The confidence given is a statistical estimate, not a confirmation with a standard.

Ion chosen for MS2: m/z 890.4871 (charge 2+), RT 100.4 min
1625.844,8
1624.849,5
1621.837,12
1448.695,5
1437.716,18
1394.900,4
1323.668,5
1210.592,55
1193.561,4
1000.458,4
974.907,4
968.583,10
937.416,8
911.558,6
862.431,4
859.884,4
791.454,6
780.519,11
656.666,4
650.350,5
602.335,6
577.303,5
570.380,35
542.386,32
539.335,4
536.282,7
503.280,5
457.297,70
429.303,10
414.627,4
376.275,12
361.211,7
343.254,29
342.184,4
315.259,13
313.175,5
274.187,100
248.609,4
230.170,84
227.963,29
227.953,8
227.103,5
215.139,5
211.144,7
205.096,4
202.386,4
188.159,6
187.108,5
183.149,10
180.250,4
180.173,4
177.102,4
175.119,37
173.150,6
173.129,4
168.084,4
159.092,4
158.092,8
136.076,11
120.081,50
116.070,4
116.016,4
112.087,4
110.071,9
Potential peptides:
1. [TMT6plex]-INIPIMGFEFDVR | 99%
Monoisotopic mass: 1778.9592 Da
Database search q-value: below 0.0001
Protein match: LD41958p (Wdfy2, Q9VKW1)
Position in protein: 338-350
Taxon: Drosophila melanogaster
Observed mass: 1778.960 Da
Fragment matches:
1625.844,8 "?"
1624.849,5 "?"
1621.837,12 "?"
1448.695,5 "?"
1437.716,18 "y12"
1394.900,4 "?"
1323.668,5 "y11"
1210.592,55 "y10"
1193.561,4 "y10-17"
1000.458,4 "y8"
974.907,4 "?"
968.583,10 "b7"
937.416,8 "?"
911.558,6 "b6"
862.431,4 "?"
859.884,4 "?"
791.454,6 "?"
780.519,11 "b5"
656.666,4 "?"
650.350,5 "?"
602.335,6 "?"
577.303,5 "?"
570.380,35 "b3"
542.386,32 "a3"
539.335,4 "?"
536.282,7 "y4"
503.280,5 "?"
457.297,70 "b2"
429.303,10 "a2"
414.627,4 "?"
376.275,12 "?"
361.211,7 "?"
343.254,29 "b1"
342.184,4 "internal PIM"
315.259,13 "a1"
313.175,5 "?"
274.187,100 "y2"
248.609,4 "?"
230.170,84 "cleaved tag"
227.963,29 "?"
227.953,8 "?"
227.103,5 "?"
215.139,5 "?"
211.144,7 "internal IP"
205.096,4 "internal GF"
202.386,4 "?"
188.159,6 "?"
187.108,5 "?"
183.149,10 "internal IP-28"
180.250,4 "?"
180.173,4 "?"
177.102,4 "internal GF-28"
175.119,37 "y1"
173.150,6 "?"
173.129,4 "?"
168.084,4 "?"
159.092,4 "?"
158.092,8 "y1-17"
136.076,11 "?"
120.081,50 "imm. F"
116.070,4 "?"
116.016,4 "?"
112.087,4 "imm. R-17"
110.071,9 "?"

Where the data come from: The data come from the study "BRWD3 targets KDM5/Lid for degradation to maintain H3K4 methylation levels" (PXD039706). Organism: Drosophila melanogaster. Conditions of this sample: material: embryos; time: 18-24 h after egg laying; extract: anti-HA immunoprecipitation; mixed conditions: BRWD3-HA IP and Oregon-R control IP, 3 replicates each. Digestion was done with trypsin. Acquired on Orbitrap Fusion with HCD.